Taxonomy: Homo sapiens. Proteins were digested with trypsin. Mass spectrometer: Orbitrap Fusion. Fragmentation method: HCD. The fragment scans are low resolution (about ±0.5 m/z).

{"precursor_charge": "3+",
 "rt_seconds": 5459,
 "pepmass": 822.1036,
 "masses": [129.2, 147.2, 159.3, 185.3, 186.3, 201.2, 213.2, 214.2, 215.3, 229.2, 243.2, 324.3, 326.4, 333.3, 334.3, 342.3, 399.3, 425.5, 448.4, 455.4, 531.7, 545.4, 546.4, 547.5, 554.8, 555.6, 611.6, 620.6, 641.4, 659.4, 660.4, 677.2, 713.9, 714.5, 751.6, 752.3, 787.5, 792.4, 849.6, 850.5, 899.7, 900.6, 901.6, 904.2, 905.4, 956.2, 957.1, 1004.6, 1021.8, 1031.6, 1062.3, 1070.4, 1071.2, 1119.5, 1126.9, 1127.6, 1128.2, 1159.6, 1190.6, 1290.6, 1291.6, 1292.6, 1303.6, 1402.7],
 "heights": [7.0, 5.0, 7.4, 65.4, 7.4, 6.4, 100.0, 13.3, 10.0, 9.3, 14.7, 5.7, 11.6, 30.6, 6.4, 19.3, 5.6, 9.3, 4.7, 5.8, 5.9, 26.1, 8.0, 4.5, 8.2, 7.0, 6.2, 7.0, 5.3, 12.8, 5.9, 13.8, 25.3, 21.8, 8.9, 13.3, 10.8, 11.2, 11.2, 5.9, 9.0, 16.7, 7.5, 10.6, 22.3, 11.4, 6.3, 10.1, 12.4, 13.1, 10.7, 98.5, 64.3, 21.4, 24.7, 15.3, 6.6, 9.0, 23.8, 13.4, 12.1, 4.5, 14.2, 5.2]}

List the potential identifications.
1) LVLPMIKEHIMQMLQNPDWK (firm)

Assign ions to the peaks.
129.2,y1-H2O
147.2,y1
159.3,imm. W
185.3,a2
213.2,b2
326.4,b3
333.3,y2
448.4,y3
531.7,b9++
545.4,y4
546.4,y4 iso1
641.4,y5-H2O
659.4,y5
660.4,y5 iso1
713.9,y17+++
751.6,y18+++
787.5,y6
899.7,y14++
900.6,y7
901.6,y7 iso1
956.2,y15++
1021.8,y16++
1031.6,y8
1070.4,y17++
1126.9,y18++
1159.6,y9 or b19++
1290.6,y10
1291.6,y10 iso1

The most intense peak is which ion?
The annotation at m/z 213.2 is b2, which stands for the first 2 residues (LV), charge 1+.

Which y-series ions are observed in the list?
y1, y2, y3, y4, y5, y6, y7, y8, y10, y14, y15, y16, y17 and y18.

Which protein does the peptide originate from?
Importin-5 (IPO5, O00410), residues 354 to 373.

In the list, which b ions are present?
b2, b3 and b9.